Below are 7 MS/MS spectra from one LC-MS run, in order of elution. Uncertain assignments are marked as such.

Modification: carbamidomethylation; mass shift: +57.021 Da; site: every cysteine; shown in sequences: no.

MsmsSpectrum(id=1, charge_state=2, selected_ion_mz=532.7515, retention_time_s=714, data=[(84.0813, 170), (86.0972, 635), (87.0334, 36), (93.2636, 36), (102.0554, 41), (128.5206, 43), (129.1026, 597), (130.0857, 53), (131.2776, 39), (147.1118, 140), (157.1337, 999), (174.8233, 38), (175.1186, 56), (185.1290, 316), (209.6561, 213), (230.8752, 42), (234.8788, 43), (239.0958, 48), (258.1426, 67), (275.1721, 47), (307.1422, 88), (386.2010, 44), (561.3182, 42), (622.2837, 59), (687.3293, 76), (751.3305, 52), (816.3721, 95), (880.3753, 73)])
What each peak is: {"147.1118": "y1 +K", "275.1721": "y2 +Q", "622.2837": "y5 +AM[Oxidation]E", "751.3305": "y6 +E", "880.3753": "y7 +E", "185.1290": "b2 +AL", "129.1026": "y1-H2O", "130.0857": "y1-NH3", "258.1426": "y2-NH3", "386.2010": "y3-H2O", "687.3293": "y6-CH4SO", "816.3721": "y7-CH4SO", "157.1337": "a2", "84.0813": "K-NH3 immonium", "86.0972": "L/I immonium", "102.0554": "E immonium"}
Peptide call: ALEEAM[Oxidation]EQK
How sure: high
Not ruled out: nothing close

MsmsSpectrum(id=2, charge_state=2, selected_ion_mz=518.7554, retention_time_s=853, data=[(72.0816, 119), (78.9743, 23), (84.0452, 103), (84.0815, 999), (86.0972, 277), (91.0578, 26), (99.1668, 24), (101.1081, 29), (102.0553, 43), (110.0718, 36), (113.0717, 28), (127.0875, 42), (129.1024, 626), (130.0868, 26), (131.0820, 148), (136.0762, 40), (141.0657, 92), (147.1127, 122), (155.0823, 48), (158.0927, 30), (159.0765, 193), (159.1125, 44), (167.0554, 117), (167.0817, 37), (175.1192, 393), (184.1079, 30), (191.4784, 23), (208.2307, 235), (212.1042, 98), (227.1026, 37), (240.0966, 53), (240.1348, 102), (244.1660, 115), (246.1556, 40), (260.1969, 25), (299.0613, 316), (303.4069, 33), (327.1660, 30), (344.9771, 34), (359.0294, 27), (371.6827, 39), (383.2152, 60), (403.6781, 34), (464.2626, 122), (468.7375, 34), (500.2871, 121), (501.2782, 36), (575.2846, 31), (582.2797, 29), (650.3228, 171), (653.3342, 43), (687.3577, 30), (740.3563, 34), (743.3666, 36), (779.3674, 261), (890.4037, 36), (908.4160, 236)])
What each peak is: {"175.1192": "y1 +R", "246.1556": "y2 +A", "464.2626": "y4 +AF", "650.3228": "y6 +GE", "779.3674": "y7 +E", "908.4160": "y8 +E", "158.0927": "y1-NH3", "890.4037": "y8-H2O", "240.1348": "b2-H2O", "101.1081": "a1", "84.0452": "E-H2O immonium", "84.0815": "K-NH3 immonium", "102.0553": "E immonium"}
Peptide call: KEEGEAFAR
How sure: high
Not ruled out: nothing close

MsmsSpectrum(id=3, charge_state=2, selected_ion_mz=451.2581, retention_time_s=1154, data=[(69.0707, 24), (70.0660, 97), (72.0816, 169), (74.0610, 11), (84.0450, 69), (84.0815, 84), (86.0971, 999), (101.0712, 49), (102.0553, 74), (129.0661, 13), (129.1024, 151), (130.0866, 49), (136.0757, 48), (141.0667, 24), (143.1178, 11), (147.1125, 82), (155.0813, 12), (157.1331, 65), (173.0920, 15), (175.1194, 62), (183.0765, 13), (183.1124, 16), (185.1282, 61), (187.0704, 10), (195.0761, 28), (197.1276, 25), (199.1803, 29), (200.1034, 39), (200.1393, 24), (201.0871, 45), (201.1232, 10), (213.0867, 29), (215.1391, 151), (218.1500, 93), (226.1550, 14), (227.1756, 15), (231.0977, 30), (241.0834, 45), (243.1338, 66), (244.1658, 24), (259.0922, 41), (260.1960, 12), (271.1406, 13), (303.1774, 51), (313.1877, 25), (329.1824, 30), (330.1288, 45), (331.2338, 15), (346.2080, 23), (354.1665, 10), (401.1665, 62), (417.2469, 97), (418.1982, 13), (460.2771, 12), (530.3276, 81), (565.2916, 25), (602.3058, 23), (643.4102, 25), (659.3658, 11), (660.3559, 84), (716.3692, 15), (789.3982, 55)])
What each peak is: {"147.1125": "y1 +K", "218.1500": "y2 +A", "346.2080": "y3 +Q", "417.2469": "y4 +A", "530.3276": "y5 +L", "643.4102": "y6 +I", "259.0922": "b2 +EE", "129.1024": "y1-H2O", "130.0866": "y1-NH3", "200.1393": "y2-H2O", "201.1232": "y2-NH3", "329.1824": "y3-NH3", "241.0834": "b2-H2O", "354.1665": "b3-H2O", "102.0553": "a1", "231.0977": "a2", "157.1331": "internal LA-CO", "185.1282": "internal LA", "199.1803": "internal IL-CO", "200.1034": "internal AQ", "215.1391": "internal EI-CO", "227.1756": "internal IL", "243.1338": "internal EI", "271.1406": "internal AQA", "313.1877": "internal LAQ", "84.0450": "E-H2O immonium", "84.0815": "K-NH3 immonium", "86.0971": "L/I immonium", "101.0712": "Q immonium"}
Peptide call: EEILAQAK
How sure: high
Not ruled out: nothing close

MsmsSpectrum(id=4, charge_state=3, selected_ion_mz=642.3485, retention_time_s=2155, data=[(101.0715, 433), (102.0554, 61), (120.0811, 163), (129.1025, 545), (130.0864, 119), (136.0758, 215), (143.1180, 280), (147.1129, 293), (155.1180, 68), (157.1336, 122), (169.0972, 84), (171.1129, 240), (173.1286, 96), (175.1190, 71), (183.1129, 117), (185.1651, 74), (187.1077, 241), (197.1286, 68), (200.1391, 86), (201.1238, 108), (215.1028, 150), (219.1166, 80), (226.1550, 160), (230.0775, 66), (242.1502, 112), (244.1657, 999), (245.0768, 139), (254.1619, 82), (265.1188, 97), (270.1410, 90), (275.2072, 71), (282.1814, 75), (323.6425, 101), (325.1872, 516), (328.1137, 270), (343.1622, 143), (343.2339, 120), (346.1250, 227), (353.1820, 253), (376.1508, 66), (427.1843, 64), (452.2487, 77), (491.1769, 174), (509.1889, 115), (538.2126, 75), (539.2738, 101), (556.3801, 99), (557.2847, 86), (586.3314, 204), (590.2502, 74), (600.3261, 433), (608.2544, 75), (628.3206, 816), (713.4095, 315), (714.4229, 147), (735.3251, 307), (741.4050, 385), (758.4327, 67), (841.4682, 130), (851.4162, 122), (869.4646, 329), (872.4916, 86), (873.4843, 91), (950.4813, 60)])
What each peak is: {"147.1129": "y1 +K", "275.2072": "y2 +K", "556.3801": "y5 +PAL", "758.4327": "y7 +DS", "872.4916": "y8 +N", "171.1129": "b2 +LG", "242.1502": "b3 +A", "129.1025": "y1-H2O", "130.0864": "y1-NH3", "741.4050": "y7-NH3", "869.4646": "y18-NH3(2+)", "143.1180": "a2"}
Peptide call: LGAIVAVTGDGVNDSPALKK
How sure: moderate
Not ruled out: nothing close

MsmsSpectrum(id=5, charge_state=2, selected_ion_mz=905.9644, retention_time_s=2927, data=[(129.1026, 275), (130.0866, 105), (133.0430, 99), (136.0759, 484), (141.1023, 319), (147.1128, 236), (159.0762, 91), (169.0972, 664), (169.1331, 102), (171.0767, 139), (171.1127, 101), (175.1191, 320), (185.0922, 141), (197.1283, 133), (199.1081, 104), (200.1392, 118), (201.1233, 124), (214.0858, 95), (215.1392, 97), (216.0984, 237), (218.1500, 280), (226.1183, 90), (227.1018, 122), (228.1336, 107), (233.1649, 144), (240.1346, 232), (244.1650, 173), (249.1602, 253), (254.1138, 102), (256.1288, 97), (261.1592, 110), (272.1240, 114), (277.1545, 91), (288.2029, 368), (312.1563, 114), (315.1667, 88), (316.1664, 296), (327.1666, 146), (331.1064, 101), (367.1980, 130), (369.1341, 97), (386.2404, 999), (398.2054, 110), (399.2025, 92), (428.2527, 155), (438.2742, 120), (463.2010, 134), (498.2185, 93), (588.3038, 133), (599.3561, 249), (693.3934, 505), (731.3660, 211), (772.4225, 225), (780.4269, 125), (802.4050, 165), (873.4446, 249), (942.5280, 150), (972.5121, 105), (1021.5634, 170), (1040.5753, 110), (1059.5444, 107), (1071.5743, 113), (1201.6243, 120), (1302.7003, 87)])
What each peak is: {"147.1128": "y1 +K", "218.1500": "y2 +A", "386.2404": "y4 +PA", "588.3038": "y6 +SD", "772.4225": "y8 +AL", "942.5280": "y10 +GI", "1071.5743": "y11 +E", "277.1545": "b2 +LY", "129.1026": "y1-H2O", "130.0866": "y1-NH3", "200.1392": "y2-H2O", "201.1233": "y2-NH3", "249.1602": "a2", "240.1346": "internal PAA", "316.1664": "internal PAF", "463.2010": "internal PAFM[Oxidation]", "136.0759": "Y immonium"}
Peptide call: LYPAFM[Oxidation]EGIALSDPAAK picked at isotope +1
How sure: high
Not ruled out: nothing close

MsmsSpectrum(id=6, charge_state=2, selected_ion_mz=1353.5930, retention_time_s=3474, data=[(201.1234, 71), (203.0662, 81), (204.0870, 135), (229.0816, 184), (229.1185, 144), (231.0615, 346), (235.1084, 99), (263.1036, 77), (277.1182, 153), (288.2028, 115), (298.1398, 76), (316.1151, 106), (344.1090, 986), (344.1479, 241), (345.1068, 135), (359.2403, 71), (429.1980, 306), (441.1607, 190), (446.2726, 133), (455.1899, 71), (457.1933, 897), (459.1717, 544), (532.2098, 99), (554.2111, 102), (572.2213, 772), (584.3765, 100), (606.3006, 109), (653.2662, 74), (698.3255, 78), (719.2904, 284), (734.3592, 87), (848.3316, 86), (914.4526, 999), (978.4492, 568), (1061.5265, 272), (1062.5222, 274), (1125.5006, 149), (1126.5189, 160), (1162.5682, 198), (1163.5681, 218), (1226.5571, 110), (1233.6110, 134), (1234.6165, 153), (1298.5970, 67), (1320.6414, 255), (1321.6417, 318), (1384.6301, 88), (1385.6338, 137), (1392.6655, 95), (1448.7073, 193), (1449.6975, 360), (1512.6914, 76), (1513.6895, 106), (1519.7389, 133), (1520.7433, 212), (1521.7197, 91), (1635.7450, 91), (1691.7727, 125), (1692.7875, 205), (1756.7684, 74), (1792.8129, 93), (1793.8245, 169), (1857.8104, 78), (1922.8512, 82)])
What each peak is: {"288.2028": "y2 +LR", "359.2403": "y3 +A", "446.2726": "y4 +S", "606.3006": "y5 +C", "734.3592": "y6 +Q", "1125.5006": "y9 +YPM", "1226.5571": "y10 +T", "229.0816": "b2 +[Acetyl]-AD"}
Peptide call: [Acetyl]-ADEIDFTTGDAGASSTYPMQCSALR
How sure: high
Not ruled out: nothing close

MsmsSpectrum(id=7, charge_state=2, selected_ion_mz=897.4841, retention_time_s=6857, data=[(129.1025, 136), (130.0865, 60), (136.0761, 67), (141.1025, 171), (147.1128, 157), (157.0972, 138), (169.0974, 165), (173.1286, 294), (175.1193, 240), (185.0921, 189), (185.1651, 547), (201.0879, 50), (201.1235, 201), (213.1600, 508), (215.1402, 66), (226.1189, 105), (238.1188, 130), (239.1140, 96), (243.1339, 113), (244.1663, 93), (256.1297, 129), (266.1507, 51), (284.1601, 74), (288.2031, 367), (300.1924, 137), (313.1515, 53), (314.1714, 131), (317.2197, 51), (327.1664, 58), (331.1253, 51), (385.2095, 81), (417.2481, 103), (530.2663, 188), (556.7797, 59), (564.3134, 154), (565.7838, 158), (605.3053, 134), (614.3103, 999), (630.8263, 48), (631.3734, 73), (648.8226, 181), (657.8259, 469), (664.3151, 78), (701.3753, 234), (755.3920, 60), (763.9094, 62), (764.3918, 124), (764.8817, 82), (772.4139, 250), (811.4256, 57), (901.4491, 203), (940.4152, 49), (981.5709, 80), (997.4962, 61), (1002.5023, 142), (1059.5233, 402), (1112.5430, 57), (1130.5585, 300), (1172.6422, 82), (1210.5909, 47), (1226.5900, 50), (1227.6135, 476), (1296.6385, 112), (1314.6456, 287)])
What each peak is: {"147.1128": "y1 +K", "1296.6385": "y12", "648.8226": "y12(2+)", "243.1339": "b2 +LE", "314.1714": "b3 +A", "385.2095": "b4 +A", "129.1025": "y1-H2O", "130.0865": "y1-NH3", "215.1402": "a2"}
Peptide call: LEAAIAEAEEHGELALK
How sure: moderate
Not ruled out: QAAFREGLEQAVLYAK (very low)
More than one peptide fits the precursor and some of the fragments.

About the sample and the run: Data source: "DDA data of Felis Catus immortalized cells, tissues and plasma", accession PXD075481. Taxonomy: Felis catus. Experimental condition: material: brain tissue; health: healthy. Proteolysis was carried out with trypsin. Acquisition details: instrument Q Exactive HF, fragmentation HCD.